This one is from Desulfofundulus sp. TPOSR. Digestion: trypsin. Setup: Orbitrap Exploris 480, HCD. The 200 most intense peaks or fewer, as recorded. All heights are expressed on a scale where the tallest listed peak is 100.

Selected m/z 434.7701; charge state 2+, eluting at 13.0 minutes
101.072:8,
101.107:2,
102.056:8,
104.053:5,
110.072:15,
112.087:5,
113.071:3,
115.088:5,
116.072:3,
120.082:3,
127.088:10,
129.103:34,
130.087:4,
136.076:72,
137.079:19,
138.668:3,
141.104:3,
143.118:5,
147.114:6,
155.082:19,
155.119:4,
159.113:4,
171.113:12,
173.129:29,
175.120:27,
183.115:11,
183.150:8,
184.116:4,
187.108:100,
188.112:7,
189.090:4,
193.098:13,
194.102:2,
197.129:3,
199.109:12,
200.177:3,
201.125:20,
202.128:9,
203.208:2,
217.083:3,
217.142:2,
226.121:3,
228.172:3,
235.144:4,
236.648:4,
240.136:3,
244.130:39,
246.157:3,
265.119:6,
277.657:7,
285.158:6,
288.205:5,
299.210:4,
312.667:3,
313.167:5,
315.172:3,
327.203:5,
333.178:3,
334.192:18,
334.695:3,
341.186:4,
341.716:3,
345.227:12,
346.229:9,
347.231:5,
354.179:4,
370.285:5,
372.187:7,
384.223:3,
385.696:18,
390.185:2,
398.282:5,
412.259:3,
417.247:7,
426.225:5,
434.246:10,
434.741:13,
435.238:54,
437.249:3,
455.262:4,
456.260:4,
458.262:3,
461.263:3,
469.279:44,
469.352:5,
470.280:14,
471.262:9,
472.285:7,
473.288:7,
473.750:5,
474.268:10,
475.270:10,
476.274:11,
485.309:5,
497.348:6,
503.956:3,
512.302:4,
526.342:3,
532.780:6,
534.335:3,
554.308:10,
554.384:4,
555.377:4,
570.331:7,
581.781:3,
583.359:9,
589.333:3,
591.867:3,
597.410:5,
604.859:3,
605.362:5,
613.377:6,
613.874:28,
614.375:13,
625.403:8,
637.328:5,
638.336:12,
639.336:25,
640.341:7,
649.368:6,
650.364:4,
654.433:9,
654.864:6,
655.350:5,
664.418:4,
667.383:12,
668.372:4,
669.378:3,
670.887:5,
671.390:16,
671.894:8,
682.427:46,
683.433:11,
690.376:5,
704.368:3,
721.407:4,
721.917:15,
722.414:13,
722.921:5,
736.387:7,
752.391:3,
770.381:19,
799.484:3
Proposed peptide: KVAVVGAGPA, probability 99%
Elemental formula: C39H69N11O11; Monoisotopic mass: 867.5178 Da; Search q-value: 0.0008; Observed mass: 867.526 Da; Cleavage: one end was not made by the enzyme
Identified fragments: 187.108 -> y2; 244.130 -> y3; 315.172 -> y4; 372.187 -> y5; 471.262 -> y6; 570.331 -> y7; 228.172 -> b2; 299.210 -> b3; 398.282 -> b4; 497.348 -> b5; 625.403 -> b7; 682.427 -> b8; 341.716 -> b8++; 226.121 -> y3-H2O; 664.418 -> b8-H2O; 101.107 -> a1; 200.177 -> a2; 370.285 -> a4; 469.352 -> a5; 597.410 -> a7; 654.433 -> a8; 285.158 -> int. VGAG; 327.203 -> int. AVVG; 188.112 -> y2 13C; 683.433 -> b8 13C